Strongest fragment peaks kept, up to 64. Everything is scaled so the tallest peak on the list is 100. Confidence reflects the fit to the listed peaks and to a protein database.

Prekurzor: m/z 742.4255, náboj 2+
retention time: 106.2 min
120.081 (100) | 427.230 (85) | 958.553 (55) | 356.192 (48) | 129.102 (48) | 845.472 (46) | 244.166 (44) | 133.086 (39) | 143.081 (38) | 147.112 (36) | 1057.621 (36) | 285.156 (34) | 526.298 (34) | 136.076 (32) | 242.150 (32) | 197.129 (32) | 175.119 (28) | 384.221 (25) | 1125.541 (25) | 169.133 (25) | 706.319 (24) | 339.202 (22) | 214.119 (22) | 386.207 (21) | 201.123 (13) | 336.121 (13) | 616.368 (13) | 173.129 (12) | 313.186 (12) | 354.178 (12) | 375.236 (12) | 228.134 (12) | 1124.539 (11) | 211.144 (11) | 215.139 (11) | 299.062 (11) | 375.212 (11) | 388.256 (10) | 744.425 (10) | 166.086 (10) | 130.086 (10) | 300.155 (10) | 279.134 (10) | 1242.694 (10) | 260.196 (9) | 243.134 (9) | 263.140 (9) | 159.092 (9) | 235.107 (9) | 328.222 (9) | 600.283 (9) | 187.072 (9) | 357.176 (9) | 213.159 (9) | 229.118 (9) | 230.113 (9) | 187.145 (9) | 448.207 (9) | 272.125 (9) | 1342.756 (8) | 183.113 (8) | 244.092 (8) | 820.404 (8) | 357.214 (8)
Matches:
* (+43.01)-VVNAVLTQIDQIK, probable
PTMs: carbamylation on the N-terminus; Calculated monoisotopic mass: 1482.8406 Da; Error: -2.8 ppm; Share of listed intensity explained: 44%; Bond coverage: 11 of 12; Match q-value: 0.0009; From protein: Pachytene checkpoint protein 2 homolog (TRIP13, Q15645); Protein positions: 276-288; Order taken from the database: I9-D10
Matched peaks:
129.102 → y1-H2O+
130.086 → y1-NH3+
143.081 → b1+
147.112 → y1+
242.150 → b2+
260.196 → y2+
285.156 → internal VNA
356.192 → b3+
357.176 → internal QID
384.221 → internal VNAV
388.256 → y3+
427.230 → b4+
526.298 → b5+
616.368 → y5+
744.425 → y6+
845.472 → y7+
958.553 → y8+
1057.621 → y9+
1242.694 → y11+

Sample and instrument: The material is from Homo sapiens. enzyme=trypsin. Precursors were fragmented using HCD; instrument: Q Exactive.